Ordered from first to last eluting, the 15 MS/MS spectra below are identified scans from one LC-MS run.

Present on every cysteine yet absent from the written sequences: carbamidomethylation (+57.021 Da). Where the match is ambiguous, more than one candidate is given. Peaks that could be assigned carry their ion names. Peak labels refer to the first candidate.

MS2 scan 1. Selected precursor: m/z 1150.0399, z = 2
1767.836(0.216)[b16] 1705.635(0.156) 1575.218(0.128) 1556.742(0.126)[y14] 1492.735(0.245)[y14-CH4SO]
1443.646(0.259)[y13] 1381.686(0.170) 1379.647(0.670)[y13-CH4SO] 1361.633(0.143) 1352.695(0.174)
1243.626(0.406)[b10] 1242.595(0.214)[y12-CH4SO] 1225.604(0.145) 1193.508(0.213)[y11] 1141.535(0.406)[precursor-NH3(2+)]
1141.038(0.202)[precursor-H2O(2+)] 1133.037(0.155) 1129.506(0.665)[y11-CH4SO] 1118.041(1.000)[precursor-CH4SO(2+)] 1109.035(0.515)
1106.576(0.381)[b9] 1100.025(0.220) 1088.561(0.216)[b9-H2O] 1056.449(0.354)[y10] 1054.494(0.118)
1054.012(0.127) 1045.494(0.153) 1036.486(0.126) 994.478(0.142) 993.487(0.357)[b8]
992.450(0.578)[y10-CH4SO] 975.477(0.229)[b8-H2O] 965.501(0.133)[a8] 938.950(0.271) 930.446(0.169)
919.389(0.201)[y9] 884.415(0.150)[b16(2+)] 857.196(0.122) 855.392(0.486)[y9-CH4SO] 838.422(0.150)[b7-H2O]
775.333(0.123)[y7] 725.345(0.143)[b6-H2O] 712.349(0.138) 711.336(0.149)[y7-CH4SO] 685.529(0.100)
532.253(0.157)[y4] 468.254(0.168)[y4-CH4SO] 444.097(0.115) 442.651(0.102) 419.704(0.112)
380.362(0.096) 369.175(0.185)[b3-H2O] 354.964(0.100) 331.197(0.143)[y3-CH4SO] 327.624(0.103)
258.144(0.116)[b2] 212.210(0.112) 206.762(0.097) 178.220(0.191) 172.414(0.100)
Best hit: EKEQEVIHLHHGSGGEHM(+15.99)TK
Match probability: 90%
Formula: C96H151N31O33S
Precursor mass error: -6.9 ppm
Species: Flavobacterium johnsoniae
Measured neutral mass: 2298.065 Da

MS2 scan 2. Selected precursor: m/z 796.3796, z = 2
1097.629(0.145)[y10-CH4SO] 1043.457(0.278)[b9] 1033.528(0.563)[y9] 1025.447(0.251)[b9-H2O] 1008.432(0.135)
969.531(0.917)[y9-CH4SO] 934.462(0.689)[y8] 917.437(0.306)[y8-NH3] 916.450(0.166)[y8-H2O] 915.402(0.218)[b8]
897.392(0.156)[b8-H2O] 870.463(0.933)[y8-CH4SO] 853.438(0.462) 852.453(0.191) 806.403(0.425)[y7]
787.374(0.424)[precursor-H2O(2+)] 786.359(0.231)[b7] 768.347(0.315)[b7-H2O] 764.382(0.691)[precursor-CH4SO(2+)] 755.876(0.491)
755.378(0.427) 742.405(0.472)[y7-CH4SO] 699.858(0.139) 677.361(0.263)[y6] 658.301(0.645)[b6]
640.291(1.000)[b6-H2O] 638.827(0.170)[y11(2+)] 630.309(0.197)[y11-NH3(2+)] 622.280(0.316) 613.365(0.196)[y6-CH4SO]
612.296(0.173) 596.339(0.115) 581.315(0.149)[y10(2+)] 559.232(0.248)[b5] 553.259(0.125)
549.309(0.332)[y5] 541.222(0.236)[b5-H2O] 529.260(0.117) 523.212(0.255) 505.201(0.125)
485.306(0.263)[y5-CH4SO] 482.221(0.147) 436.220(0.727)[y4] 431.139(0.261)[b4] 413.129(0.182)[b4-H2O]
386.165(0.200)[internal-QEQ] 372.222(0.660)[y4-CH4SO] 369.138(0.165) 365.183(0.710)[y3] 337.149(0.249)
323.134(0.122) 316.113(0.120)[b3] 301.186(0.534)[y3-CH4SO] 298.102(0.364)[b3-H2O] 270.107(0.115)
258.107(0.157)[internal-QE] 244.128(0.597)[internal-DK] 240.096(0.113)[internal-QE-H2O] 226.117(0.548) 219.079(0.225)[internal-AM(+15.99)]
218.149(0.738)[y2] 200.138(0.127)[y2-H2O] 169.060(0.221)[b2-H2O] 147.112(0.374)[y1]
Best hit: EGEDKVQEQIAM(+15.99)AK
Match probability: 99%
Formula: C65H110N18O26S
Precursor mass error: -7.1 ppm
Species: Flavobacterium johnsoniae
Measured neutral mass: 1590.745 Da

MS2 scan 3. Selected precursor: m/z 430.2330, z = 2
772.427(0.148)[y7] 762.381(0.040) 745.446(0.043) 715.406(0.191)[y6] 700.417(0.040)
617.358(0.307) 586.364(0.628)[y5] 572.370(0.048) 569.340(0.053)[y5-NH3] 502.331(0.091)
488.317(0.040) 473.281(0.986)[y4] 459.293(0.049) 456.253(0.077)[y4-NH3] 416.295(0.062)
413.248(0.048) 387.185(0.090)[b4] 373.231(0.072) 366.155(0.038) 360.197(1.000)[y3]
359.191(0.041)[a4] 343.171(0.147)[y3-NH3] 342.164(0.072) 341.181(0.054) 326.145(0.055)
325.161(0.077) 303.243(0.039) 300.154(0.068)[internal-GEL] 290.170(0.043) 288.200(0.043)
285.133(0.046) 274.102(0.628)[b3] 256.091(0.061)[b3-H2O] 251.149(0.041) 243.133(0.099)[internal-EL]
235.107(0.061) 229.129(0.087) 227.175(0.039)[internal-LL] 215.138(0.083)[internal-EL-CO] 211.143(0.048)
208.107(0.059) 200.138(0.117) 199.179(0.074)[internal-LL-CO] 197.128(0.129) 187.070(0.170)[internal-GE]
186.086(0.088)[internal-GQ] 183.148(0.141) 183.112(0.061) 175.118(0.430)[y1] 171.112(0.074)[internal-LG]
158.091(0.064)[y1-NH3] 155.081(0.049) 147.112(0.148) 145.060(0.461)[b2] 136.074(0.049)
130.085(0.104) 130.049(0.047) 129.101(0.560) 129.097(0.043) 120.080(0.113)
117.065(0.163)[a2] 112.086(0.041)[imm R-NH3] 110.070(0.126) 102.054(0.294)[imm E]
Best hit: SGELLGQR
Match probability: 99%
Formula: C35H62N12O13
Precursor mass error: -5.2 ppm
Species: Flavobacterium johnsoniae
Measured neutral mass: 858.451 Da

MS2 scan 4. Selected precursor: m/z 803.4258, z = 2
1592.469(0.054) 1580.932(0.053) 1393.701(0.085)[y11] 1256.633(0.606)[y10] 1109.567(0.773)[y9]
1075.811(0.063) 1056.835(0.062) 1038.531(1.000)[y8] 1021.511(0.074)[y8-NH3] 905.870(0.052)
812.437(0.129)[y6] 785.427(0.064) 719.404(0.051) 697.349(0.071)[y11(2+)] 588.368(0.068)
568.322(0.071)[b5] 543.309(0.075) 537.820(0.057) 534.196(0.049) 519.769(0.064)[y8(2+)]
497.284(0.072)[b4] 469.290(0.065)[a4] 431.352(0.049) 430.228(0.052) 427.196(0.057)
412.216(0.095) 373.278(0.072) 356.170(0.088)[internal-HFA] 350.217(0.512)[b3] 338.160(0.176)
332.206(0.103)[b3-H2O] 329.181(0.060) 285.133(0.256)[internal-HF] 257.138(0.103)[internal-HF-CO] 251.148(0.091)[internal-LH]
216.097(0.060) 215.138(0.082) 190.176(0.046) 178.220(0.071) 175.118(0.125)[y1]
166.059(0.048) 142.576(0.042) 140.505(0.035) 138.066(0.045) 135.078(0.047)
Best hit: VLHFAPEQAFYKR
Match probability: 99%
Formula: C77H112N20O18
Precursor mass error: -5.8 ppm
Species: Flavobacterium johnsoniae
Measured neutral mass: 1604.837 Da

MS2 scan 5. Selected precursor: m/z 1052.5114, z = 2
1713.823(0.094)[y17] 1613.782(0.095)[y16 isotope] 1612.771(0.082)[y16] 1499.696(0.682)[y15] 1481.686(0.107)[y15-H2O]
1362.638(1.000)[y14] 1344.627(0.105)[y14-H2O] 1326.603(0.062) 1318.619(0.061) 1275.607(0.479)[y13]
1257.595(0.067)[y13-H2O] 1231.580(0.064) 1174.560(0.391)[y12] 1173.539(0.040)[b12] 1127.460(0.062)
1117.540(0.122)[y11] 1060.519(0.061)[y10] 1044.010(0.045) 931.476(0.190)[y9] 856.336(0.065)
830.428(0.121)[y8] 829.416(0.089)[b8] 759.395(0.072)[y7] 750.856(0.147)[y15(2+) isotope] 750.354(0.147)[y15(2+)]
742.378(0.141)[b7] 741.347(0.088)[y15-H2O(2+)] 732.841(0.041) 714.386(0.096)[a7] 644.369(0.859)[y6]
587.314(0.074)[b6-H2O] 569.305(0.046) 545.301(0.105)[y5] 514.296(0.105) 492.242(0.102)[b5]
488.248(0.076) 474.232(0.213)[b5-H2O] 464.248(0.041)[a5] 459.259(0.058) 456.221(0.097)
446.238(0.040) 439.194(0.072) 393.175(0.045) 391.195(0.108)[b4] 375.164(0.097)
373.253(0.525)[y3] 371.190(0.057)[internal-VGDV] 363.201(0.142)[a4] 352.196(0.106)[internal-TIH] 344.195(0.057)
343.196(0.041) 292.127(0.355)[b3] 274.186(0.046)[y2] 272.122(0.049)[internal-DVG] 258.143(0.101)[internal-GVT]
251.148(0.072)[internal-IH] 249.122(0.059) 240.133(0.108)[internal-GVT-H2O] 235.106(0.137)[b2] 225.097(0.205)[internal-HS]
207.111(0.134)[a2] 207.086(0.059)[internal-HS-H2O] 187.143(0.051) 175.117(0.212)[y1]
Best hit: SFGVTIHSTGGETADVGDVVR
Match probability: 99%
Formula: C89H142N26O33
Precursor mass error: -7.1 ppm
Species: Flavobacterium johnsoniae
Measured neutral mass: 2103.008 Da

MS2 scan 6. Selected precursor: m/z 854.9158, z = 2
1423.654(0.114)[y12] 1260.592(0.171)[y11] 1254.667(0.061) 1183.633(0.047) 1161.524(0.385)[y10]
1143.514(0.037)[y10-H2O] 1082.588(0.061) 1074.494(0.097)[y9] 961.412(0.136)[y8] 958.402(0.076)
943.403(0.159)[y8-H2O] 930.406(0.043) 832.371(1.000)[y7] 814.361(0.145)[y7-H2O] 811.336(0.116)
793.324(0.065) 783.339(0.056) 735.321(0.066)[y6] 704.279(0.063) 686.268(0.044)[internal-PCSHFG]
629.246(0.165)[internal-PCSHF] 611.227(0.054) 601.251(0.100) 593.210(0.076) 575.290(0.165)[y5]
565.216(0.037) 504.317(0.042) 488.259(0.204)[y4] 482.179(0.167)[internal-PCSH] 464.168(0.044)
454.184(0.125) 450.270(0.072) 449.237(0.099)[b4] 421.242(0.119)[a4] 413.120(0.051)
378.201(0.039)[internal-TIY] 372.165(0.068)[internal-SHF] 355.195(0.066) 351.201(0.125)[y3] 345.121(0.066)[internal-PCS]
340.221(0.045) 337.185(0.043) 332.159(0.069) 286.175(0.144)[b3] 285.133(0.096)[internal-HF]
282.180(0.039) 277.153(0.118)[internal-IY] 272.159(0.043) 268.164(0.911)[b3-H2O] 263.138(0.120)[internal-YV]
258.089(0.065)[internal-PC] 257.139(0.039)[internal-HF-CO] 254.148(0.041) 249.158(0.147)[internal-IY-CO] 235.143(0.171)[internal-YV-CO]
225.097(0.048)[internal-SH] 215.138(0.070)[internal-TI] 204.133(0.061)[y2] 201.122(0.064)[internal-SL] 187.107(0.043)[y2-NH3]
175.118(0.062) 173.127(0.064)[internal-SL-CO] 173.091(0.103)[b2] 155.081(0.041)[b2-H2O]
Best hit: ATIYVSLEPCSHFGK
Match probability: 99%
Formula: C77H117N19O23S
Precursor mass error: -7.0 ppm
Species: Flavobacterium johnsoniae
Measured neutral mass: 1707.817 Da

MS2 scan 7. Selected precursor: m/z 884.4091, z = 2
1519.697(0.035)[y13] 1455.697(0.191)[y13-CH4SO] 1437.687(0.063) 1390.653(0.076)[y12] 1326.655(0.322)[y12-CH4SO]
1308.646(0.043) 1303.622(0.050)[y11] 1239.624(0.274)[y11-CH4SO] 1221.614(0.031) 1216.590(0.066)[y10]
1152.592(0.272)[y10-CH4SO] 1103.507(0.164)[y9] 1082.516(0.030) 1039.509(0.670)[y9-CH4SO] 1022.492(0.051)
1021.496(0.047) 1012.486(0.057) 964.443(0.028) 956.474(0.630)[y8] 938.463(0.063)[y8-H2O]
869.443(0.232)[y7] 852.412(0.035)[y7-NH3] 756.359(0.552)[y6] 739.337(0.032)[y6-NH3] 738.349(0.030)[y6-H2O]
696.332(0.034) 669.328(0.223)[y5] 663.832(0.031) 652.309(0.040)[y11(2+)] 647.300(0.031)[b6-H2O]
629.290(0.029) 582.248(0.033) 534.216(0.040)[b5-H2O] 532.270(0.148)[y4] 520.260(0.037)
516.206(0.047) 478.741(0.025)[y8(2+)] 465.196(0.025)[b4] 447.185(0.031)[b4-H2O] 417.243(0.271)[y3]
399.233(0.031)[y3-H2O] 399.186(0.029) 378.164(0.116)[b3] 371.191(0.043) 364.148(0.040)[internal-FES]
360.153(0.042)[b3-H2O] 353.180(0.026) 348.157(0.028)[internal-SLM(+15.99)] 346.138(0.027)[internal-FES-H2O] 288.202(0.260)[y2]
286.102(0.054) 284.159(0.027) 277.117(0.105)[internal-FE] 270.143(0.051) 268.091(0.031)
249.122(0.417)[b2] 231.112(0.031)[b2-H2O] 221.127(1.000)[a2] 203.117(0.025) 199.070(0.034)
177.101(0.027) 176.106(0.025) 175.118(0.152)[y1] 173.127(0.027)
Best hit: TFESSLM(+15.99)SLSHDELR
Match probability: 99%
Formula: C74H118N20O28S
Precursor mass error: -6.1 ppm
Species: Flavobacterium johnsoniae
Measured neutral mass: 1766.804 Da

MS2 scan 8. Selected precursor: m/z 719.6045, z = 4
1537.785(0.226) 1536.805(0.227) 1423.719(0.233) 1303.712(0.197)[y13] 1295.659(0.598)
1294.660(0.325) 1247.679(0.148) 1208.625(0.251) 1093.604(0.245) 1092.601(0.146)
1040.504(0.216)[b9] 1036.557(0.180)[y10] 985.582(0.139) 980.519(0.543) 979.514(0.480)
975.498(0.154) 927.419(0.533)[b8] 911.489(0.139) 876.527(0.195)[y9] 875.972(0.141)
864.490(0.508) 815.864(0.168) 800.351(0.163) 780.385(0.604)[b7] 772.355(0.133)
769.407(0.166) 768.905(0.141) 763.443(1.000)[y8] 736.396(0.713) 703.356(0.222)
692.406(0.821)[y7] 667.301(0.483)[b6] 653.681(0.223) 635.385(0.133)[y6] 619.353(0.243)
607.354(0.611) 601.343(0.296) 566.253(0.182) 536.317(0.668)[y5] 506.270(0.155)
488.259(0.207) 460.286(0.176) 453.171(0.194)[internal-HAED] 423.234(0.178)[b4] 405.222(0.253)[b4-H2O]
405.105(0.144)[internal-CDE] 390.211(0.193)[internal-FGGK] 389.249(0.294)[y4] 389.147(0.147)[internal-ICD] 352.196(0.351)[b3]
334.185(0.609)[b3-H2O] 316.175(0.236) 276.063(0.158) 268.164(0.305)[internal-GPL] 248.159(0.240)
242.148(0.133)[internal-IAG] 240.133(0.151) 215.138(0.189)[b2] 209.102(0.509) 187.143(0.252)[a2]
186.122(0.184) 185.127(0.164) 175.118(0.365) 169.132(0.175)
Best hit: TLHAEDLM(+15.99)ICDEKGPLCIAGVFGGKK
Match probability: 99%
Formula: C124H203N33O39S3
Precursor mass error: -6.6 ppm
Species: Flavobacterium johnsoniae
Measured neutral mass: 2874.389 Da

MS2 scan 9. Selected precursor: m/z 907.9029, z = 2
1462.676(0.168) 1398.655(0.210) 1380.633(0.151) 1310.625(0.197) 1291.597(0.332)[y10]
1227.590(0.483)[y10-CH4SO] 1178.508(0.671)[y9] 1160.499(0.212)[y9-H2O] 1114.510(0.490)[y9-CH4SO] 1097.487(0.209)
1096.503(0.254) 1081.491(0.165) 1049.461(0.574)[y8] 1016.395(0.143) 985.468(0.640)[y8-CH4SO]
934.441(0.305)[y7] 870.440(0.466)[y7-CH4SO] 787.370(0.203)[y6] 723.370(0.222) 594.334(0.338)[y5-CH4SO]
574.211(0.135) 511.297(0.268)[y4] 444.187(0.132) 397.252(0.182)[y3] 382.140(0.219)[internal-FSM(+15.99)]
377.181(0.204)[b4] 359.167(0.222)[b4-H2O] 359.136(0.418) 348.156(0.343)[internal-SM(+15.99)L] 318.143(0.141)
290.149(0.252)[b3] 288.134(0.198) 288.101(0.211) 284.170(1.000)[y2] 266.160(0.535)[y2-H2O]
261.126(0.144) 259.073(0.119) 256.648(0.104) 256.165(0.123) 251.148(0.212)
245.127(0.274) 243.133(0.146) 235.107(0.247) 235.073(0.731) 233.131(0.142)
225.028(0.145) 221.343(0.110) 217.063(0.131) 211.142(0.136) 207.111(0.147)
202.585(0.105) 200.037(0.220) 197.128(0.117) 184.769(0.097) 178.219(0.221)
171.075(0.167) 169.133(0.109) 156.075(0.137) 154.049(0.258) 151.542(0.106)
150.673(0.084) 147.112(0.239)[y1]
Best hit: AAFSM(+15.99)LEDFEM(+15.99)NLHK
Match probability: 99%
Formula: C79H119N19O26S2
Precursor mass error: -5.7 ppm
Species: Flavobacterium johnsoniae
Measured neutral mass: 1813.791 Da

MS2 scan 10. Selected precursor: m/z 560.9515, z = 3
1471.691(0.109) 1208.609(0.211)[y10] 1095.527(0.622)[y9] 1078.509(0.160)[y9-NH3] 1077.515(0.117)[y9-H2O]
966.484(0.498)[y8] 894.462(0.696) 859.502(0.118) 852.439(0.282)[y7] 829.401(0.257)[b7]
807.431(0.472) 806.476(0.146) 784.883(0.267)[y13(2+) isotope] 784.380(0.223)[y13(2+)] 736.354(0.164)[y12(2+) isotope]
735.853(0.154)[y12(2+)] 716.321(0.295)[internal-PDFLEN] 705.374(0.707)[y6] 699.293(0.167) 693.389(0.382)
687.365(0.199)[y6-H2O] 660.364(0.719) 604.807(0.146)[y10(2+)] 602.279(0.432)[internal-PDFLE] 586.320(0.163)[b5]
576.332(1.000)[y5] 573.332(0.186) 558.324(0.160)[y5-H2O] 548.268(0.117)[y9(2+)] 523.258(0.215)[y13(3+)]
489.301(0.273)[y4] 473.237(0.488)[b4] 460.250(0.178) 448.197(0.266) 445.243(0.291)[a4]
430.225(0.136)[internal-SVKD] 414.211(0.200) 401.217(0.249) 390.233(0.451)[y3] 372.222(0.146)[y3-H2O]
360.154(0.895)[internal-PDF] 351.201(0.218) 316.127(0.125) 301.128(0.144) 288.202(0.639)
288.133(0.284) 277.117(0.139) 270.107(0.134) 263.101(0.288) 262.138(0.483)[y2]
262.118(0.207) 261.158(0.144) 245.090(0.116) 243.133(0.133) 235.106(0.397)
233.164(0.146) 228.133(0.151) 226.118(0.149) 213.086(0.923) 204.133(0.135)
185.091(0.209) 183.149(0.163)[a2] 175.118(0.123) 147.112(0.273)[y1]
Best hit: IPDFLENFESVKDK
Match probability: 99%
Formula: C77H117N17O25
Precursor mass error: -4.7 ppm
Species: Flavobacterium johnsoniae
Measured neutral mass: 1679.833 Da
Apparently also in the isolation window: GGLSFSLGDIR/2 at m/z 561.30, with 175.118: y1, 228.133: b3, 288.202: y2, 460.250: y4, 573.332: y5, 660.364: y6, 807.431: y7, 894.462: y8

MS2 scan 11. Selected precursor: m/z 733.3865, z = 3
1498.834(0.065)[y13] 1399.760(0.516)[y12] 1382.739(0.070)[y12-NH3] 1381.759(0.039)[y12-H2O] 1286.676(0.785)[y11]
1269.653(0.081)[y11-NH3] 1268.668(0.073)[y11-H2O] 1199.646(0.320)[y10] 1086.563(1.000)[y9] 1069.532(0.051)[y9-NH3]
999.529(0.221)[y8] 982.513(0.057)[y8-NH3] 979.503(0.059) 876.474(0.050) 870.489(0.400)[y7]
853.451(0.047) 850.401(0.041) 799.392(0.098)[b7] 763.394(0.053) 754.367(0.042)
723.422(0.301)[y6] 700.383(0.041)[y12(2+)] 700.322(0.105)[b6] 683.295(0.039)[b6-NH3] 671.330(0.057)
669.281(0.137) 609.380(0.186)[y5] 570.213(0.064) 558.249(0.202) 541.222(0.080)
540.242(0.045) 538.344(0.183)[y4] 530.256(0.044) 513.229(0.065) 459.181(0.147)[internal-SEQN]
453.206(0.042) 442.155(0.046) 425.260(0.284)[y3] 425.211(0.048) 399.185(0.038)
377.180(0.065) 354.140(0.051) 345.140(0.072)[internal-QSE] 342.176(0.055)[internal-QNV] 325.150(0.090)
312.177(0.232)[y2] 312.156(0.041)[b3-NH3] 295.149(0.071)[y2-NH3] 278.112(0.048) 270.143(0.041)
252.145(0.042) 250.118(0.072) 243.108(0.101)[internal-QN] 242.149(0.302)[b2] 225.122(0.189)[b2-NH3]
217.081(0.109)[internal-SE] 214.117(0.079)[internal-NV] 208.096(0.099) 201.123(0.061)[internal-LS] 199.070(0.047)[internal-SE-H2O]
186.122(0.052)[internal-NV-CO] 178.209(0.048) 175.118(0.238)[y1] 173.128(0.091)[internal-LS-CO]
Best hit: IQSEQNVLSISEFNAIIHR
Match probability: 99%
Formula: C96H156N28O31
Precursor mass error: -5.2 ppm
Species: Flavobacterium johnsoniae
Measured neutral mass: 2197.138 Da

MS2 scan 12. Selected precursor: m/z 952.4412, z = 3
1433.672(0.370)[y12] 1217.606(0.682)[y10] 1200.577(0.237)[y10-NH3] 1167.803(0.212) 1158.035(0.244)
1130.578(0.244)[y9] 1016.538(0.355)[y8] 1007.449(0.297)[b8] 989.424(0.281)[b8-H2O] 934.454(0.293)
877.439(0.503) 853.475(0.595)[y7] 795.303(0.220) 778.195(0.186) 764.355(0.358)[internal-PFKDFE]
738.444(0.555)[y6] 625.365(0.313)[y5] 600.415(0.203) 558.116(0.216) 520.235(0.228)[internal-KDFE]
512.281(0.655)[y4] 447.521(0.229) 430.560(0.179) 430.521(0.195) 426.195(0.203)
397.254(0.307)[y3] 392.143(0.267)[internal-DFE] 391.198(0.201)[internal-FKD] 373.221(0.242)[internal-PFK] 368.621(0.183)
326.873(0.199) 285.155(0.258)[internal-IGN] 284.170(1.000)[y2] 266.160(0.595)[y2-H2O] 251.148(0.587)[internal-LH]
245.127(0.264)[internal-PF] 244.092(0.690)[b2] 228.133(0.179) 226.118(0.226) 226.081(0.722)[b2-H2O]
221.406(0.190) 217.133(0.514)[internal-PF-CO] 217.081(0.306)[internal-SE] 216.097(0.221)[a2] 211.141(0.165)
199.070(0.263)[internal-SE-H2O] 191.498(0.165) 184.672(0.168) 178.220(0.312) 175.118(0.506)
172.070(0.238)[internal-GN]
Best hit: ENPFKDFEIGNMSESNYDLIDLHK
Match probability: 99%
Formula: C126H187N31O43S
Precursor mass error: -3.6 ppm
Species: Flavobacterium johnsoniae
Measured neutral mass: 2854.302 Da

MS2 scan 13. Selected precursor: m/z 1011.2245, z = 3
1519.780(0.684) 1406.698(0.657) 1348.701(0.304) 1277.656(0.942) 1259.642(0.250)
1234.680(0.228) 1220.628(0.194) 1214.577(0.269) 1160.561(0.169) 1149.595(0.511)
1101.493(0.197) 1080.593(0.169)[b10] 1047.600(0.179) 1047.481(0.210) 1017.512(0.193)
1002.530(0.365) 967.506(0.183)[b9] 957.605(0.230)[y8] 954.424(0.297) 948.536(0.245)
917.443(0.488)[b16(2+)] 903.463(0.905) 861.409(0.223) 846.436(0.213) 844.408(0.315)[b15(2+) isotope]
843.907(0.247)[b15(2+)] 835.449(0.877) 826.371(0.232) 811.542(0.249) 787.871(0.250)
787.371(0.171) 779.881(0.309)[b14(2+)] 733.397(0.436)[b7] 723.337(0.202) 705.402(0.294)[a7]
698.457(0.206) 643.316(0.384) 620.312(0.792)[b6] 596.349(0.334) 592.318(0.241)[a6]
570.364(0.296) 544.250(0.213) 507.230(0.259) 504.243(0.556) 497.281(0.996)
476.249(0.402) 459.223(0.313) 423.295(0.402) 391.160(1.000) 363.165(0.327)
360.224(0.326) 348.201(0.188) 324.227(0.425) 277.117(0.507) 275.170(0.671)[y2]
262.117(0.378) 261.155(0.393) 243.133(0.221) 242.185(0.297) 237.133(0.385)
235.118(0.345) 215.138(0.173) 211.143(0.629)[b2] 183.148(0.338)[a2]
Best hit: IPNTGHLPHIESFDQFIKPLIVFLKQ
Match probability: 90%
Formula: C145H223N35O36
Precursor mass error: -5.9 ppm
Species: Flavobacterium johnsoniae
Measured neutral mass: 3030.652 Da

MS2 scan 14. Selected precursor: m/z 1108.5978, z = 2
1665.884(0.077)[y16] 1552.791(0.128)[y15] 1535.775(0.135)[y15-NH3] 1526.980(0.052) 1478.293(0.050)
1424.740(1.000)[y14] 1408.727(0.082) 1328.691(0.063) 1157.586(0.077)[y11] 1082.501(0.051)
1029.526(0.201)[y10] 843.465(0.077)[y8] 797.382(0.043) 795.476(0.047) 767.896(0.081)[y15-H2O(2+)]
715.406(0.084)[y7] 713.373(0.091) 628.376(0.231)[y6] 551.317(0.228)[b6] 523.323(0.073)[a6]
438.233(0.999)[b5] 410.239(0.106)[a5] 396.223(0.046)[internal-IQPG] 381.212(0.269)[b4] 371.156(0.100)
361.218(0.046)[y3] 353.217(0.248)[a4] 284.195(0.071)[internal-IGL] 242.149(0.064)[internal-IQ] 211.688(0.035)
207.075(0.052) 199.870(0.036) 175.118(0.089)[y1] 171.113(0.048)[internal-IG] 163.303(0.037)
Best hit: (-17.03)-QGVIGLIQPGLQGEQSPGLSVR
Match probability: 99%
Formula: C97H162N28O31
Precursor mass error: -6.8 ppm
Species: Flavobacterium johnsoniae
Measured neutral mass: 2215.181 Da

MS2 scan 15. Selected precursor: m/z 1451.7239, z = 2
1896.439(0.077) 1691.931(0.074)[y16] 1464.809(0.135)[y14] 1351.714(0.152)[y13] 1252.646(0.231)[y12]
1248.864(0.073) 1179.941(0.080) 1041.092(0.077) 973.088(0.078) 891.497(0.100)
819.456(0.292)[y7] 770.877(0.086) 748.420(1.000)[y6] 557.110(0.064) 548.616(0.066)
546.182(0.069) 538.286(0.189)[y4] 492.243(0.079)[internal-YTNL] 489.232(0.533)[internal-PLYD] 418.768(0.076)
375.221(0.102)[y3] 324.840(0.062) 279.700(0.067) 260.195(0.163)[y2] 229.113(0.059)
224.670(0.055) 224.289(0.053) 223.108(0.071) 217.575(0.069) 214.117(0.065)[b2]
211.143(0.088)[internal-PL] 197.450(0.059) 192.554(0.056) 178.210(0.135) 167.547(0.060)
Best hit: NVNNDYTNLYNIIVGGFTAAPLYDIK
Match probability: 90%
Formula: C133H200N32O41
Precursor mass error: -7.4 ppm
Species: Flavobacterium johnsoniae
Measured neutral mass: 2901.433 Da

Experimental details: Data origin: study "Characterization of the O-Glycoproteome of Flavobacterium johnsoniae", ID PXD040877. Species sampled: Flavobacterium johnsoniae UW101. Recorded for this sample: strain: UW101; material: soluble fraction; extract: SDS-PAGE gel bands, trypsin digest. The protein sample was treated with trypsin for digestion. Tandem mass spectra were obtained on Orbitrap Fusion Lumos.